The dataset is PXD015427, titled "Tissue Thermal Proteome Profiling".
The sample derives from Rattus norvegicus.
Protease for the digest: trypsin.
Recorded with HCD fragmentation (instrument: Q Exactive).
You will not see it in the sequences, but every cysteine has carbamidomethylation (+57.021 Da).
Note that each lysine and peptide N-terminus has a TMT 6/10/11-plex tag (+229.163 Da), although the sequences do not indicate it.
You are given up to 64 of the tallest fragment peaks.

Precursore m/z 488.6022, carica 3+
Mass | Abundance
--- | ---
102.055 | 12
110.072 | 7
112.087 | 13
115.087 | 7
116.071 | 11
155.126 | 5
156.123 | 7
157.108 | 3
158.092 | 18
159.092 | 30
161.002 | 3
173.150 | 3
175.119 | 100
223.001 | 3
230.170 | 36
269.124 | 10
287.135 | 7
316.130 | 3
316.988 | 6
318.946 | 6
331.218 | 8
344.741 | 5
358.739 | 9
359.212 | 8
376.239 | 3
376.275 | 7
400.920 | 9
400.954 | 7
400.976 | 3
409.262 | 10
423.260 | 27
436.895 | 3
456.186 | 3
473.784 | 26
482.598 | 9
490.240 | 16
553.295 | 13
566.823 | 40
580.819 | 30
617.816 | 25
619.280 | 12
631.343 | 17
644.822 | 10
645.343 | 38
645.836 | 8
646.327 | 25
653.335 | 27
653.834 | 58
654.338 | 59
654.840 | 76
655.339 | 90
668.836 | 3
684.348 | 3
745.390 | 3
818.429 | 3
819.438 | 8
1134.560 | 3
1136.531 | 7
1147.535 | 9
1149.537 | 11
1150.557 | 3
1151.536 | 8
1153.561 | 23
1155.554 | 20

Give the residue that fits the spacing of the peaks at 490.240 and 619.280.
A difference of 129.040 is observed; it matches glutamate (E), residue mass 129.043.

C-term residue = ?
Arginine, written R.

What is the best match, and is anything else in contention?
EKEEWER
Certainty: near certain
Next best: none

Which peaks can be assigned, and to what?
imm E 102.055; imm R-NH3 112.087; y1-H2O+ 157.108; y1-NH3+ 158.092; imm W 159.092; y1+ 175.119; intact tag 230.170; y2-NH3+ 287.135; a1+ 331.218; b2++ 358.739; b1+ 359.212; b3++ 423.260; p-H2O+++ 482.598; y3+ 490.240; y6++ 553.295; b5++ 580.819; y4+ 619.280; b6++ 645.343

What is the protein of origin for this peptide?
Intersectin 2 (Itsn2, A0A8I6A8K6), residues 401 to 407 (shared; other genes: 1).

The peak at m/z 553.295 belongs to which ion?
Assignment for m/z 553.295: y6++, i.e. the last 6 residues (KEEWER), charge 2+.

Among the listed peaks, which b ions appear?
b1, b2, b3, b5 and b6.